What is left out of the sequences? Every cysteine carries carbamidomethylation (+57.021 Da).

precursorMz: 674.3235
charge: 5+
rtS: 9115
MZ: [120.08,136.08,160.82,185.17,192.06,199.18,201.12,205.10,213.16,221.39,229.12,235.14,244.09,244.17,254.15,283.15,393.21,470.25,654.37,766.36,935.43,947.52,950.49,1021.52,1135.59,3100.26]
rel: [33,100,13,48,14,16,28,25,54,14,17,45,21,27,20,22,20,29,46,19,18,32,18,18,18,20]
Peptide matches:
  VYSGLMDIMTDNEVEGVLGHEMGHVALGHTR	0.60
Neutral mass: 3366.581 Da
Peaks accounted for:
470.25 → y4
654.37 → y6
947.52 → y9
766.36 → b7
235.14 → a2
136.08 → imm. Y

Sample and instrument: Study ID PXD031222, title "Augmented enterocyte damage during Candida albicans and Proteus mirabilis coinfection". The study's record names Candida albicans and Proteus mirabilis HI4320. Experimental condition: strain: HI4320; medium: KBM cell culture medium; treatment: none (unconditioned medium); time: 5 h. The peptides come from proteins digested with trypsin. Recorded on Q Exactive HF.